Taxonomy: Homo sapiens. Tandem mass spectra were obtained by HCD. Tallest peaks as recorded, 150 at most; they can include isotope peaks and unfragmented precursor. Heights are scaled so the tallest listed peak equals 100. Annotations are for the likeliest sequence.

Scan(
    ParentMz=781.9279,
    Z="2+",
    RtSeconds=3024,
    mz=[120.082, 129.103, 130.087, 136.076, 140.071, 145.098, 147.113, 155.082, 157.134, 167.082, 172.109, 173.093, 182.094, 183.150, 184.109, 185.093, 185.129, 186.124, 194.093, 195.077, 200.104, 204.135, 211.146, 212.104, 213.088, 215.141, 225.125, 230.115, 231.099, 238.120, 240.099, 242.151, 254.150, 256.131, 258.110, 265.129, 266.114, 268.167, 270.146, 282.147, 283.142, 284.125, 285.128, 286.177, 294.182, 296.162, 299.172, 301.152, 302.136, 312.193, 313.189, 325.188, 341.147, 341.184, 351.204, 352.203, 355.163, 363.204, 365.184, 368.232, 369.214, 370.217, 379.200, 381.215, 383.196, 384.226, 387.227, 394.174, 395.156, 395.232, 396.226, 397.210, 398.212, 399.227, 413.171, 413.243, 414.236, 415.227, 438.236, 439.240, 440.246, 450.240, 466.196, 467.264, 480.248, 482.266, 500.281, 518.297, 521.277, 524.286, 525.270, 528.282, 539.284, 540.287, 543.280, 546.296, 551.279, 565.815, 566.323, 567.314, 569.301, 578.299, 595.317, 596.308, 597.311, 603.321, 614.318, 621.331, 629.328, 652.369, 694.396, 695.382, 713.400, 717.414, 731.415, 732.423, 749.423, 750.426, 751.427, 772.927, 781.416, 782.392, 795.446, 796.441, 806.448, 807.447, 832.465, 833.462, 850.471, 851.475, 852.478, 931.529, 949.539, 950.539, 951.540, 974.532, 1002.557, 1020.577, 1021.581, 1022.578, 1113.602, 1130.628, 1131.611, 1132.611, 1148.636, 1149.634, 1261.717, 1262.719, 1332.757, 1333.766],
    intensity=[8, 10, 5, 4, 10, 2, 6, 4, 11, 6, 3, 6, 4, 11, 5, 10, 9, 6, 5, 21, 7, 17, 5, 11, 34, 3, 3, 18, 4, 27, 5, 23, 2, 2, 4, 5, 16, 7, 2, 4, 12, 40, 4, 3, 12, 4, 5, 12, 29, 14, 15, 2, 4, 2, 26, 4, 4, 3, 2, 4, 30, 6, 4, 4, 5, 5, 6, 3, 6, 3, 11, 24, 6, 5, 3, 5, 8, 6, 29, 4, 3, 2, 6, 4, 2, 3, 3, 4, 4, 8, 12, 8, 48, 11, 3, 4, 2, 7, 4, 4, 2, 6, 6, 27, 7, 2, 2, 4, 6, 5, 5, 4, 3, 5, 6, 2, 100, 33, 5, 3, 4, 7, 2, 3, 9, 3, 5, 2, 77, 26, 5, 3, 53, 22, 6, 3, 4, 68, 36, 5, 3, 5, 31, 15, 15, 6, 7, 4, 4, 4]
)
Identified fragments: 749.423 [y7+]; 850.471 [y8+]; 1020.577 [y10+]; 949.539 [y9+]; 539.284 [y5+]; 284.125 [b3-NH3+]; 1021.581 [y10+ M+1]; 213.088 [b2-NH3+]; 750.426 [y7+ M+1]; 1131.611 [y11-NH3+]; 369.214 [int. AVTP]; 438.236 [y4+]; 596.308 [b6-NH3+]; 851.475 [y8+ M+1]; 351.204 [y3+]; 397.210 [b4-NH3+]; 242.151 [int. LQ]; 950.539 [y9+ M+1]; 230.115 [b2+]; 204.135 [y2+]; 1148.636 [y11+]; 1132.611 [y11-NH3+ M+1]; 313.189 [int. ALQ]; 312.193 [int. TPI]; 525.270 [b5-NH3+]; 283.142 [b3-H2O+]; 301.152 [b3+]; 294.182 [int. TPI-H2O]; 212.104 [b2-H2O+]; 157.134 [int. AL-CO]; 540.287 [y5+ M+1]; 183.150 [int. PI-CO]; 396.226 [b4-H2O+]; 129.103 [y1-H2O+]; 185.129 [int. AL]; 414.236 [b4+]; 120.082 [Imm-F]; 524.286 [b5-H2O+]; 1261.717 [y12+]; 268.167 [int. TAL-H2O]; 597.311 [b6-NH3+ M+1]; 565.815 [y11-H2O++]; 200.104 [int. QA]; 173.093 [int. TA]; 731.415 [y7-H2O+]; 1149.634 [y11+ M+1]; 398.212 [b4-NH3+ M+1]; 186.124 [y2-H2O+]; 951.540 [y9+ M+2]; 370.217 [int. AVTP M+1]; 595.317 [b6-H2O+]; 147.113 [y1+]; 211.146 [int. PI]; 832.465 [y8-H2O+]; 1022.578 [y10+ M+2]; 694.396 [b7-H2O+]; 413.243 [int. TPIT]; 852.478 [y8+ M+2]; 1130.628 [y11-H2O+]; 299.172 [int. QAV]; 751.427 [y7+ M+2]; 130.087 [y1-NH3+]; 399.227 [int. PITS]; 652.369 [y6+]; 384.226 [int. ALQA]; 521.277 [y5-H2O+]; 1262.719 [y12+ M+1]; 285.128 [b3-NH3+ M+1]; 695.382 [b7-NH3+]; 1332.757 [y13+]; 546.296 [int. PITSF]; 439.240 [y4+ M+1]; 155.082 [int. TA-H2O]; 1333.766 [y13+ M+1]; 286.177 [int. TAL]; 931.529 [y9-H2O+]; 772.927 [precursor-NH3++]; 215.141 [int. IT]; 172.109 [int. QA-CO]; 603.321 [int. PITSFG]; 833.462 [y8-H2O+ M+1]; 732.423 [y7-H2O+ M+1]; 795.446 [b8-H2O+]; 145.098 [int. TA-CO]
Interpretation: QTALQAVTPITSFGK with an M+1 precursor
Conf.: good
Modified residues: none; Chemical formula: C70H116N18O22; Calculated mass: 1560.8512 Da; Share of listed intensity explained: 77%; Protein's organism: Homo sapiens; Neutral mass: 1561.841 Da (M+1 peak)